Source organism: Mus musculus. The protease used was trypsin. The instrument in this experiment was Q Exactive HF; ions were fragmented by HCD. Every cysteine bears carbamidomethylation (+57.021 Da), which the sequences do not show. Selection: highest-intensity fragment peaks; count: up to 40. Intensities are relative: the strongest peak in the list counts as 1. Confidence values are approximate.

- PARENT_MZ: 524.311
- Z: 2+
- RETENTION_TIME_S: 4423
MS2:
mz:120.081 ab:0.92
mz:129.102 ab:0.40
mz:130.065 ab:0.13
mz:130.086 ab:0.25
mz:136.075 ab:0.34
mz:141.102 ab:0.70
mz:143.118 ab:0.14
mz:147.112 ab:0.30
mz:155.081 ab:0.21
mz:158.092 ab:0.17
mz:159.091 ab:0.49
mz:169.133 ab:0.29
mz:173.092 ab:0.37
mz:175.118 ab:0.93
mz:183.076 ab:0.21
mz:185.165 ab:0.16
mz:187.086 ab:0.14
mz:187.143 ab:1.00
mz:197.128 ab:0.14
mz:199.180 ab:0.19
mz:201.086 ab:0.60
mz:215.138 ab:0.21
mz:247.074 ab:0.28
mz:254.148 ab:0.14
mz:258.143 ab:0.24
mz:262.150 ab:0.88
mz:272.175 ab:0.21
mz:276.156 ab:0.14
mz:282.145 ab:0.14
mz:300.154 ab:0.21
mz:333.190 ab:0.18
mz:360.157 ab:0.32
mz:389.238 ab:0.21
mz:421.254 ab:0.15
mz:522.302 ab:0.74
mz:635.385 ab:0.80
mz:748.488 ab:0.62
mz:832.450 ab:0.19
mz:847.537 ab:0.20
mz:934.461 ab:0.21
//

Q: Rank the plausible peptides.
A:
1. EAVLLTFVR | almost certain, 99%

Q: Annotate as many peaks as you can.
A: 175.118 (y1 +R); 421.254 (y3 +FV); 522.302 (y4 +T); 635.385 (y5 +L); 847.537 (y7 +VL); 201.086 (b2 +EA); 300.154 (b3 +V); 158.092 (y1-NH3); 183.076 (b2-H2O); 282.145 (b3-H2O); 173.092 (a2); 120.081 (immonium F)